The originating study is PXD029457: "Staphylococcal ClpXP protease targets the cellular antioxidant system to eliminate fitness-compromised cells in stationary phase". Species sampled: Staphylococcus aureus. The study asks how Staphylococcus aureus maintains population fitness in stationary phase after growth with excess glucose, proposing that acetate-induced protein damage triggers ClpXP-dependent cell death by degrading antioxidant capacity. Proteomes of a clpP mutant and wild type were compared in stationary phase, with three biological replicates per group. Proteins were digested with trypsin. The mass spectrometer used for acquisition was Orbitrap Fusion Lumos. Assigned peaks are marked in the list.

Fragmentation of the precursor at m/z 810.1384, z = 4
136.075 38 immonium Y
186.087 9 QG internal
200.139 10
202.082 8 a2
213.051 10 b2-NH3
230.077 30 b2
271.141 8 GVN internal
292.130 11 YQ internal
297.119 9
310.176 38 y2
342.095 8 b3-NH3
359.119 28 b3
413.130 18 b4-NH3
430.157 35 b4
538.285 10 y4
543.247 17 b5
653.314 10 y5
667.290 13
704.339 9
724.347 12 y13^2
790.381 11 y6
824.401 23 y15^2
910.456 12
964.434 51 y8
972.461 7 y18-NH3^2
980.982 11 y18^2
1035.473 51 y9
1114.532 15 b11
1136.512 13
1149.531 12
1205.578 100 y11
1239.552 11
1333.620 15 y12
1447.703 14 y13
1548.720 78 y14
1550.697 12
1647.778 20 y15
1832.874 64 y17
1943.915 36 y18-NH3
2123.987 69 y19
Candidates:
  DNEALSTGVNIYQGQVTNQGLASSHDLDYK	99%
Calculated monoisotopic mass: 3236.5222 Da; Mass error: +0.7 ppm; Share of listed intensity explained: 90%; Bonds covered: 18 of 29; Source protein: Alanine dehydrogenase 1 (ald1, P63478); Residues whose order the peaks leave open: D1-N2, S6-I11, G14-Q15, G20-L21, L27-D28, Y29-K30